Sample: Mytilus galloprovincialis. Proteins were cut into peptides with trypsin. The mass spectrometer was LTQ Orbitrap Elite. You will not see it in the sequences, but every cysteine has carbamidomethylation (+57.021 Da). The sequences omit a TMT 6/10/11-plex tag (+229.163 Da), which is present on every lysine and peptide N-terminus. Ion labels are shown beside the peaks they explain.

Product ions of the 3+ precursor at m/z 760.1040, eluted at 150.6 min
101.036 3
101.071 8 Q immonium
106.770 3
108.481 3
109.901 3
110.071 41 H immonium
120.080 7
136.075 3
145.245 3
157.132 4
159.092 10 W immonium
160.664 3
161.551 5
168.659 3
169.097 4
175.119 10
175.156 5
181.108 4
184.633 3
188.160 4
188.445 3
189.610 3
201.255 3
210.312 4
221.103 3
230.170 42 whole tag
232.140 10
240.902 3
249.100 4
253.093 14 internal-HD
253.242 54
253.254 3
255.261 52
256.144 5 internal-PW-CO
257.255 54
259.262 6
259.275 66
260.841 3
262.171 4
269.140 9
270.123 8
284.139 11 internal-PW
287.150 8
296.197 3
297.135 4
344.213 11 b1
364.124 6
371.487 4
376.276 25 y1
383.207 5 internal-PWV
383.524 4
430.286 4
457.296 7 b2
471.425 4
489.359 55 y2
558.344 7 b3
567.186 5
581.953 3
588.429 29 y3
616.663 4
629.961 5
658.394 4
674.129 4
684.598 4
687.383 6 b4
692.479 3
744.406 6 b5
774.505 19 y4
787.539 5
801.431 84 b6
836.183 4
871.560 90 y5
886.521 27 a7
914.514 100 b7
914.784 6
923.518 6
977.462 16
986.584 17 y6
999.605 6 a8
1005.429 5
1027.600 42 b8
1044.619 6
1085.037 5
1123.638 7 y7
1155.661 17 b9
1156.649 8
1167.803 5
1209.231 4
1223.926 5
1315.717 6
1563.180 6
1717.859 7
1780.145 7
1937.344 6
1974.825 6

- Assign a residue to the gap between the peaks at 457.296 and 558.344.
  Taking the difference yields 101.048, in agreement with threonine (T), residue mass 101.048.

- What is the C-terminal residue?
  The residue is lysine (K).

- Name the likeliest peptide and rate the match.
  NITEGGLIQHDPWVLK
Posterior probability: 0.99